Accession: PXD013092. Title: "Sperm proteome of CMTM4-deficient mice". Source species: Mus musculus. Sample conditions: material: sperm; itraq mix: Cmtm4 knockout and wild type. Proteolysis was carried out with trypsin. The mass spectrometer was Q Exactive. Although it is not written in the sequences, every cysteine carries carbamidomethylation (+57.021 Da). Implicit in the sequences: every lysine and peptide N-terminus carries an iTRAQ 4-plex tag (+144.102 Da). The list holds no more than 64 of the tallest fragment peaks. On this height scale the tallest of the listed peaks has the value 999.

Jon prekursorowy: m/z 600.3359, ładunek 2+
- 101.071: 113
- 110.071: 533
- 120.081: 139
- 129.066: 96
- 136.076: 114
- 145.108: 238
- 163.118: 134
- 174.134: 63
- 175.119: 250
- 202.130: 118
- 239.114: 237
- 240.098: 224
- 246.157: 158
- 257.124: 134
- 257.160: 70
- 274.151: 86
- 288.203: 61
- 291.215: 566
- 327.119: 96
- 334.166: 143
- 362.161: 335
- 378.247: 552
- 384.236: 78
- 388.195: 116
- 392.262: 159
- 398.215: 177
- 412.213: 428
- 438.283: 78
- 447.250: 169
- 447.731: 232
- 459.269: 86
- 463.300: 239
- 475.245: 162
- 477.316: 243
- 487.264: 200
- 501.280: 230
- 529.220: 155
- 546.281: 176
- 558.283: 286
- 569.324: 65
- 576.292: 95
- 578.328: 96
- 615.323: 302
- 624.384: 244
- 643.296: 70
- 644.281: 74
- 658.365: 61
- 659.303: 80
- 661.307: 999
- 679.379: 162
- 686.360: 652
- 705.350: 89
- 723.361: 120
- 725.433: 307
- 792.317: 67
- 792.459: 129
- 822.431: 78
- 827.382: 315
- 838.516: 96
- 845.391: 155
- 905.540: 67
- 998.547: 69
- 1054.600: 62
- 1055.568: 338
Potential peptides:
- GCLTFVSK [0.99]
Formula: C48[13C]6H90N12[15N]2O14S | Intensity explained: 33% | Bonds covered: 7 of 7 | Taxon: Mus musculus | Precursor neutral mass: 1198.657 Da | Residues the ladder does not order: none
Ion assignments: 120.081 immonium F; 145.108 tag ion; 174.134 a1; 202.130 b1; 291.215 y1; 334.166 a2; 362.161 b2; 378.247 y2; 447.250 a3; 475.245 b3; 477.316 y3; 558.283 b4-H2O; 576.292 b4; 624.384 y4; 705.350 b5-H2O; 723.361 b5; 725.433 y5; 822.431 b6; 838.516 y6; 998.547 y7